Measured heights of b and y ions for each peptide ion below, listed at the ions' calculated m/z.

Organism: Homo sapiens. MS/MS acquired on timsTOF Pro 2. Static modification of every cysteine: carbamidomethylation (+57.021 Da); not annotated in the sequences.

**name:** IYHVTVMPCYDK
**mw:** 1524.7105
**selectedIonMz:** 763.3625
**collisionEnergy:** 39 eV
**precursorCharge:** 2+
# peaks
(414.21, 95.7) = b3,
(682.29, 67.5) = y5,
(813.33, 100.0) = y6,
(912.40, 76.1) = y7,
(1013.44, 94.0) = y8,
(1112.51, 92.3) = y9,
(1249.57, 38.5) = y10
//

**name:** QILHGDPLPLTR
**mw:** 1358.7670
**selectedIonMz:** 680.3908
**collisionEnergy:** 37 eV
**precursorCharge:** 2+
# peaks
(242.15, 21.4) = b2,
(355.23, 29.1) = b3,
(486.30, 70.9) = y4,
(492.29, 52.1) = b4,
(664.34, 51.3) = b6,
(696.44, 100.0) = y6,
(811.47, 44.4) = y7,
(868.49, 28.2) = y8
//

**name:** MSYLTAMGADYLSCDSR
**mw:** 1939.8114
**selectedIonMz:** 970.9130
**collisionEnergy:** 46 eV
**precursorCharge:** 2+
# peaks
(262.15, 57.7) = y2,
(382.14, 100.0) = b3,
(495.23, 36.5) = b4,
(537.21, 41.8) = y4,
(596.27, 49.4) = b5,
(624.24, 65.9) = y5,
(667.31, 58.8) = b6,
(737.32, 64.1) = y6,
(798.35, 60.6) = b7,
(900.39, 77.6) = y7,
(926.41, 45.9) = b9,
(1015.41, 76.5) = y8,
(1086.45, 45.3) = y9,
(1143.47, 35.3) = y10,
(1274.51, 39.4) = y11,
(1345.55, 33.5) = y12,
(1446.60, 5.3) = y13
//

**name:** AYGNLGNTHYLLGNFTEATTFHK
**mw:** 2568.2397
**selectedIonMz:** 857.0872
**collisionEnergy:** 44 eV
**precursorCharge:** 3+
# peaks
(406.17, 68.0) = b4,
(431.24, 58.6) = y3,
(532.29, 100.0) = y4,
(633.34, 64.1) = y5,
(704.37, 67.2) = y6,
(833.42, 57.0) = y7,
(928.43, 72.7) = b9,
(934.46, 63.3) = y8,
(1019.49, 70.3) = b19++,
(1026.00, 85.2) = y18++,
(1081.53, 61.7) = y9,
(1082.54, 47.7) = y19++,
(1139.57, 17.2) = y20++,
(1168.08, 7.0) = y21++,
(1252.60, 66.4) = y11,
(1317.66, 35.2) = b12
//

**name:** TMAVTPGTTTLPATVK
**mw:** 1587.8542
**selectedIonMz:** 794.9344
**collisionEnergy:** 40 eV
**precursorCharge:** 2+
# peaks
(233.10, 59.9) = b2,
(304.13, 69.7) = b3,
(403.20, 67.6) = b4,
(504.25, 100.0) = b5,
(515.32, 54.2) = y5,
(628.40, 30.3) = y6,
(830.50, 40.1) = y8,
(1085.62, 45.8) = y11,
(1186.67, 93.0) = y12
//

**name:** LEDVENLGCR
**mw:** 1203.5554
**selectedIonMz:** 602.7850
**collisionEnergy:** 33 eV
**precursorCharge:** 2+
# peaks
(243.13, 4.0) = b2,
(358.16, 34.5) = b3,
(392.17, 44.9) = y3,
(457.23, 40.7) = b4,
(505.26, 60.5) = y4,
(586.27, 21.4) = b5,
(619.30, 96.6) = y5,
(748.34, 100.0) = y6,
(847.41, 33.3) = y7,
(962.44, 54.7) = y8,
(1091.48, 6.4) = y9
//

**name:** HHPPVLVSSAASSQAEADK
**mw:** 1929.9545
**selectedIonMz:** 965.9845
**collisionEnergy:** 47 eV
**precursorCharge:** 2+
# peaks
(275.13, 68.7) = b2,
(333.18, 64.4) = y3,
(462.22, 59.1) = y4,
(568.30, 100.0) = b5,
(681.38, 80.9) = b6,
(748.35, 74.8) = y7,
(835.38, 85.2) = y8,
(1151.52, 53.0) = y12,
(1250.59, 52.2) = y13
//

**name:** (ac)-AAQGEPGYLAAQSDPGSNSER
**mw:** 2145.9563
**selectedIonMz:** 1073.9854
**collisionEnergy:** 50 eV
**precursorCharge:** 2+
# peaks
(370.17, 72.0) = b4,
(391.19, 66.1) = y3,
(499.21, 46.8) = b5,
(592.27, 26.9) = y5,
(649.29, 32.3) = y6,
(653.29, 51.6) = b7,
(746.34, 73.6) = y7,
(816.35, 100.0) = b8,
(861.37, 34.4) = y8,
(929.44, 34.9) = b9,
(948.40, 5.4) = y9,
(1076.46, 37.1) = y10,
(1147.50, 4.8) = y11,
(1218.53, 23.7) = y12,
(1331.62, 25.8) = y13
//

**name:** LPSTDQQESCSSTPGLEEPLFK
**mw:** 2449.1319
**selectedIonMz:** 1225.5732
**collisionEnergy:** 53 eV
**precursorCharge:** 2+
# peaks
(407.27, 55.3) = y3,
(504.32, 100.0) = y4,
(514.25, 53.2) = b5,
(633.36, 41.5) = y5,
(642.31, 66.0) = b6,
(762.40, 44.1) = y6,
(770.37, 23.9) = b7,
(899.41, 76.1) = b8,
(1029.56, 58.0) = y9,
(1146.47, 38.3) = b10,
(1217.64, 39.9) = y11,
(1233.51, 49.5) = b11,
(1304.67, 6.4) = y12,
(1421.58, 13.3) = b13,
(1551.74, 24.5) = y14,
(1680.78, 19.7) = y15
//

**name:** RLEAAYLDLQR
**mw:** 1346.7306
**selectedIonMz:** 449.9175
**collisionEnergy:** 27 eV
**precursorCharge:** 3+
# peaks
(303.18, 43.9) = y2,
(399.24, 59.0) = b3,
(416.26, 51.3) = y3,
(470.27, 36.9) = b4,
(531.29, 100.0) = y4,
(541.31, 79.3) = b5,
(644.37, 80.8) = y5,
(704.37, 13.6) = b6,
(807.44, 28.8) = y6,
(878.47, 15.1) = y7
//